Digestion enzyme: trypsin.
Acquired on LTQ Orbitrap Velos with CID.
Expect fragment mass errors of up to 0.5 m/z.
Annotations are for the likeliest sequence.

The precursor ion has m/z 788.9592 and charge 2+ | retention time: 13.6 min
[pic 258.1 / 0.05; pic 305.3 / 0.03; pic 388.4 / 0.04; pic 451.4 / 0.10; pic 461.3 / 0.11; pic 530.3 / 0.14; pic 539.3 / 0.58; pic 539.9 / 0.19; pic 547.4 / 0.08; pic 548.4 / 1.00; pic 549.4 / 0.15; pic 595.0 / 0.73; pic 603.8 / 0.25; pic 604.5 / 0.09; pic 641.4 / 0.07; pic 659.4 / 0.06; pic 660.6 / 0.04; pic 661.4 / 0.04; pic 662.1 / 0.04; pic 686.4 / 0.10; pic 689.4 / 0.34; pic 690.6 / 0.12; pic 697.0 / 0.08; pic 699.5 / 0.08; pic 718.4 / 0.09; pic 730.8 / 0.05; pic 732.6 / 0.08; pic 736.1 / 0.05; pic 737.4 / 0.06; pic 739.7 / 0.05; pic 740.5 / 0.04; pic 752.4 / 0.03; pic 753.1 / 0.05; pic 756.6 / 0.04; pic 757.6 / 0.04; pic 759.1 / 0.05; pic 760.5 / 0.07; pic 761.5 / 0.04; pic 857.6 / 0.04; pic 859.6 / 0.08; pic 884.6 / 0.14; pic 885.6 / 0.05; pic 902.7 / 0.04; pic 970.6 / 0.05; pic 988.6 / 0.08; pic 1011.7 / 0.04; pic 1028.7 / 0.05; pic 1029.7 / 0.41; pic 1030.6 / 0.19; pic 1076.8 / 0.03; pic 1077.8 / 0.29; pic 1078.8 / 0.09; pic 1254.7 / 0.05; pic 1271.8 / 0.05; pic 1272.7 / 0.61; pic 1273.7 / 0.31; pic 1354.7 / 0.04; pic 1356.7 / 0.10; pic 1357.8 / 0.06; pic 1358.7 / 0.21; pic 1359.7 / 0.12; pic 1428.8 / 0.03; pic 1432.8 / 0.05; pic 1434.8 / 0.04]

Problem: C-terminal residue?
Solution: Residue: lysine (K).

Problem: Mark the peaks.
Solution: 548.4: y2 | 595.0: y5-18^2 | 539.3: y4^2 | 1029.7: b7 | 1077.8: y4 | 603.8: y5^2 | 1030.6: b7 isotope | 549.4: y2 isotope | 530.3: y2-18 | 451.4: y1 | 1078.8: y4 isotope | 732.6: y8^2 | 697.0: y7^2 | 661.4: y6^2 | 1011.7: b7-18

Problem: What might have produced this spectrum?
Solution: {"[Acetyl]-AAADEPK[iTRAQ8plex]PK[iTRAQ8plex]": "very high, 99%"}